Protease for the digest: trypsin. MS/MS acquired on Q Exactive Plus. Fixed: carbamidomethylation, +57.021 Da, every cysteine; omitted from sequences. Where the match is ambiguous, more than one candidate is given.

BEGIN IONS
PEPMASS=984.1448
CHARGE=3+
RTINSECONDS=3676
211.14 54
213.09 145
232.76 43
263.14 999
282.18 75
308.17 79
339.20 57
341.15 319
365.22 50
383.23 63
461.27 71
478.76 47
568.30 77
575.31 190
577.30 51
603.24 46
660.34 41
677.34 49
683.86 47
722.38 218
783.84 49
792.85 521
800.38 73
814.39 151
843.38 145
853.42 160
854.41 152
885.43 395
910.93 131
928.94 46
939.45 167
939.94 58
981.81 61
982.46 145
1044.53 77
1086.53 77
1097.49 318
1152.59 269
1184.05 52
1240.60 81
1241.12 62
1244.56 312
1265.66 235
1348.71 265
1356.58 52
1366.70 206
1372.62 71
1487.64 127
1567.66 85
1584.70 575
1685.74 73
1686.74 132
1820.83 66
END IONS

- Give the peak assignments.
  y4 461.27; y5 575.31; y6 722.38; y7 853.42; y8 982.46; y9 1097.49; y10 1244.56; y11 1372.62; y12 1487.64; y13 1584.70; y13++ 792.85; y14 1685.74; y14++ 843.38; b6 677.34; b7 814.39; b8 885.43; b11 1152.59; b12 1265.66; b13 1366.70; b13++ 683.86; y13-NH3 1567.66; y13-H2O++ 783.84; b13-H2O 1348.71; int PD 213.09; int PAI 282.18; int VHA 308.17; int AVPA 339.20; int PDQ 341.15; int PAIT 383.23; int PDQFD 603.24; y14 iso1 1686.74

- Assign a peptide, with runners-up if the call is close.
  ALFDMVHAVPAITPDQFDEMFNSNIK 0.99

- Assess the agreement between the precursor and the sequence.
  Calculated m/z 984.1420 implies an error of +2.9 ppm.

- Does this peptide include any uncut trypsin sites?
  No missed sites.

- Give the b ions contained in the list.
  b6, b7, b8, b11, b12 and b13.